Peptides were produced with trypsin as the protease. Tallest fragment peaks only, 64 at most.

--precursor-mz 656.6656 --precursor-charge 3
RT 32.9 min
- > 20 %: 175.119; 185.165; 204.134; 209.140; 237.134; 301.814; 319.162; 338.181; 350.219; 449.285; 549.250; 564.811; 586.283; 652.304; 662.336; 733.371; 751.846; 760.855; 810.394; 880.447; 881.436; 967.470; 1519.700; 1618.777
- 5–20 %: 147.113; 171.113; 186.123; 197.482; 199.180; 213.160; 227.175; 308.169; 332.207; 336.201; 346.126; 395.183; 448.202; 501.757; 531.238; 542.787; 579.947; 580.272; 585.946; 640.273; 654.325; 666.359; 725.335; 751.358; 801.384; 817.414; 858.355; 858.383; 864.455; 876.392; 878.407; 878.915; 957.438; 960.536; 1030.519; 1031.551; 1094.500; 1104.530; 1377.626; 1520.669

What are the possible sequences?
IVHVAAGTDHSFAITEDGK - 99%

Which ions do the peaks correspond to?
b3 = 350.219 | y15 = 1519.700 | int(VH) = 237.134 | y2 = 204.134 | y9 = 967.470 | int(VH-CO) = 209.140 | y16 = 1618.777 | y5 = 549.250 | a2 = 185.165 | y8 = 880.447 | y3 = 319.162 | y6 = 662.336 | y15-NH3++ = 751.846 | b4 = 449.285 | y7 = 733.371 | y4 = 448.202 | y1 = 147.113 | y2-H2O = 186.123 | int(VA) = 171.113 | y13 = 1377.626 | b3-H2O = 332.207 | b9 = 864.455 | y10 = 1104.530 | int(TED) = 346.126 | y17++ = 878.407 | int(VHV) = 336.201 | b2 = 213.160 | int(HVA) = 308.169 | y17+++ = 585.946 | y5-H2O = 531.238